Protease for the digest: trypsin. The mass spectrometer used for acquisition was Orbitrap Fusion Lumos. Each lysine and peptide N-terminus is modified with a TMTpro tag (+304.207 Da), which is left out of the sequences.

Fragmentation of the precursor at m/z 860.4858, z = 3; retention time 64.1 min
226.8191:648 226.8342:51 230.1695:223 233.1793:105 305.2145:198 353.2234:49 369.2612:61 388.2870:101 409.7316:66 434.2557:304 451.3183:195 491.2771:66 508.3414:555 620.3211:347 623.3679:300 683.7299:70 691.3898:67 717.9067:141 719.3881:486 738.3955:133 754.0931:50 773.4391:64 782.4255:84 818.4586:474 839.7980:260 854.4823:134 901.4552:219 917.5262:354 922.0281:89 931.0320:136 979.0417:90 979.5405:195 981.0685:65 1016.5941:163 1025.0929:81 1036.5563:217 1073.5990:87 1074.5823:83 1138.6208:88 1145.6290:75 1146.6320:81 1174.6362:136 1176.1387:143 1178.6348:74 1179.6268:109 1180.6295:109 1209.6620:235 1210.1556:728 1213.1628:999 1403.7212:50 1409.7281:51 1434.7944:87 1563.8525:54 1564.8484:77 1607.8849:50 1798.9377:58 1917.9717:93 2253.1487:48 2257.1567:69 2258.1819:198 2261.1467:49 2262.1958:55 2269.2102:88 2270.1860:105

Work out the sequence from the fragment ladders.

Charge 3+ and m/z 860.4858 put the neutral mass of the precursor at 2578.436 Da.

The y ions, taken from the C-terminus, build up from water plus a proton (19.018):
y1 451.3183: +432.3005 = K(+304.21)
y2 508.3414: +57.0231 = G
y3 623.3679: +115.0265 = D
y4 738.3955: +115.0276 = D
y5 901.4552: +163.0597 = Y
y(n) 1563.8525: +662.3973 = residues left unassigned
Last y -> MH+ (whole peptide): 1015.59 = residues left unassigned

b ladder (N-terminus first), start = proton (1.007):
b1 434.2557: +433.2484 = E with the terminal +304.21
b2 491.2771: +57.0214 = G
b3 620.3211: +129.0440 = E
b4 719.3881: +99.0670 = V
b5 818.4586: +99.0705 = V
b6 917.5262: +99.0676 = V
b7 1016.5941: +99.0679 = V
b8 1145.6290: +129.0349 = E

From b 1145.6290, y 901.4552 and the neutral mass: 533.37 = possibly K(+304.21) + T

These singly charged ions give only part of the sequence: EGEVVVVE<533.37>YDDGK.

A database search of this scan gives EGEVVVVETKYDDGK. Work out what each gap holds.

The gap of 533.37 is TK(tmtpro), calculated 533.350.
Its calculated mass is 2578.431 Da, and the precursor gives 2578.436.

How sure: confident, 99%
Marked peaks: 451.3183 = y1, 508.3414 = y2, 623.3679 = y3, 738.3955 = y4, 901.4552 = y5, 717.9067 = y7^2+, 1563.8525 = y8, 782.4255 = y8^2+, 931.0320 = y11^2+, 1073.5990 = y14^2+, 434.2557 = b1, 491.2771 = b2, 620.3211 = b3, 719.3881 = b4, 818.4586 = b5, 917.5262 = b6, 1016.5941 = b7, 1145.6290 = b8, 979.0417 = b12^2+, 1036.5563 = b13^2+, 922.0281 = y11-H2O^2+, 691.3898 = a4, 854.4823 = p-H2O^3+, 305.2145 = tag ion, 979.5405 = b12^2+ isotope, 1146.6320 = b8 isotope, 1564.8484 = y8 isotope